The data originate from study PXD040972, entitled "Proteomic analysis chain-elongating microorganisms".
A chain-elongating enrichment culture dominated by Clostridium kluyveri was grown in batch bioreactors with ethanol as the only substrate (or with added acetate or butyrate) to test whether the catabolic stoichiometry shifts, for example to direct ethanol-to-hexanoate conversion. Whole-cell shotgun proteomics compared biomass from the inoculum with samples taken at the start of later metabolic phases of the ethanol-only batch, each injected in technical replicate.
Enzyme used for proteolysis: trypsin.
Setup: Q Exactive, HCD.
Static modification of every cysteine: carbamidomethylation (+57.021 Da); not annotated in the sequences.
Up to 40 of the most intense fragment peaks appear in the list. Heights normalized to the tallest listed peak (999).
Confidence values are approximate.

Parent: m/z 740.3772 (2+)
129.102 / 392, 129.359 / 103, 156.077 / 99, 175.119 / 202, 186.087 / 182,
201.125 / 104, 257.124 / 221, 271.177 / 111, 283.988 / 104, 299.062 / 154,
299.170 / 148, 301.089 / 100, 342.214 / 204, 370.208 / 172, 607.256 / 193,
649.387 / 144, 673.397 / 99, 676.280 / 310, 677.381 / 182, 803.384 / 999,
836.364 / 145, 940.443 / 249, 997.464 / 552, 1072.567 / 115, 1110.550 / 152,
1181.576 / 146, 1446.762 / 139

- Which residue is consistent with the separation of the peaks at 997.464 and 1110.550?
  The difference is 113.086, which corresponds to leucine or isoleucine (L/I), residue mass 113.084.

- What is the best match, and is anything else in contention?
  - GGAIALGHPVGCSGAR (prob. 0.99)

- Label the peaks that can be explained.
  y1 = 175.12, b3 = 186.09, a4 = 271.18, b4 = 299.17, a5 = 342.21, b5 = 370.21, y6 = 607.26, b8 = 677.38, y8 = 803.38, y9 = 940.44, y10 = 997.46, y11 = 1110.55, y12 = 1181.58

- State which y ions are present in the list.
  y1, y6, y8, y9, y10, y11 and y12.

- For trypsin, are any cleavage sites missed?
  No.